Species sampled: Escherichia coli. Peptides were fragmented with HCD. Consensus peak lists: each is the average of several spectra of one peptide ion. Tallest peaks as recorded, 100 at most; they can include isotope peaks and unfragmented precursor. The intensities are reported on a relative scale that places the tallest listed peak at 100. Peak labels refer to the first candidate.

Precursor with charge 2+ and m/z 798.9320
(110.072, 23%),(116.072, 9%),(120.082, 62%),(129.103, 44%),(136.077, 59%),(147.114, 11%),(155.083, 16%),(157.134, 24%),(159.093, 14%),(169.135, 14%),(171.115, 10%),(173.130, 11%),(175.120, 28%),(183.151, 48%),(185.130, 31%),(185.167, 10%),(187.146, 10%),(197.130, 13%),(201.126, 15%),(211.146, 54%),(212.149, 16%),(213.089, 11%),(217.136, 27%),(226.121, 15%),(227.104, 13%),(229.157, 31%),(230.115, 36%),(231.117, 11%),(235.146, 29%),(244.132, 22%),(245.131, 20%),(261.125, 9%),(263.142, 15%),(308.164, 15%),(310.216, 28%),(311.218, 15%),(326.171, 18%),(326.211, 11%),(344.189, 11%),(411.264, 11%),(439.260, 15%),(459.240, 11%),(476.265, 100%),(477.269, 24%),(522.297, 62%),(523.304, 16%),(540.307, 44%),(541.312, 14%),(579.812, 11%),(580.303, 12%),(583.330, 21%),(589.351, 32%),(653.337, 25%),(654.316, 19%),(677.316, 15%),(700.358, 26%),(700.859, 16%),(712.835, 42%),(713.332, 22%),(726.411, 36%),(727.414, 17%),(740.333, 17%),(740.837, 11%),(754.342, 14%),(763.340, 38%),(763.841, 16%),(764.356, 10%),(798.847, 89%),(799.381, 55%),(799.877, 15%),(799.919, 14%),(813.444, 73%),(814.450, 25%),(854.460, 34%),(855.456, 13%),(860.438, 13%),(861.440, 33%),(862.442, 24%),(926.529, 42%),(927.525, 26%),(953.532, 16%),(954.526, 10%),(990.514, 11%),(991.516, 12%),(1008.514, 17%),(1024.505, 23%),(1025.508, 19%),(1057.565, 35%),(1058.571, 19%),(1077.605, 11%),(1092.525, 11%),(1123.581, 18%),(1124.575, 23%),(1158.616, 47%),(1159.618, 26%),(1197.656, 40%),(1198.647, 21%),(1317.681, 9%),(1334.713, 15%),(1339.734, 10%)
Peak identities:
y4	476.265
y7	813.444
b5-H2O	522.297
imm(F)	120.082
y10	1158.616
b5	540.307
y8	926.529
y6	726.411
y9	1057.565
y5	589.351
y1	175.120
y8 iso1	927.525
y10 iso1	1159.618
b6-H2O	653.337
y7 iso1	814.450
y4 iso1	477.269
imm(H)	110.072
b6-NH3	654.316
y9 iso1	1058.571
b3	326.171
y6 iso1	727.414
b5-H2O iso1	523.304
b3-H2O	308.164
b4	439.260
b5 iso1	541.312
b9-H2O iso1	991.516
y10(2+)	579.812
b9-H2O	990.514
a4	411.264
y4-NH3	459.240
b2	213.089
Leading candidate: Q[-17.0265]TLLTMLSHLPGFR (firm, 99%)
PTMs: cyclisation to pyroglutamate on Q1; Formula: C73H117N19O19S; Calculated mass: 1595.8494 Da; Matched intensity: 38%; Order not fixed by the main ion series: Q1-T2, P11-F13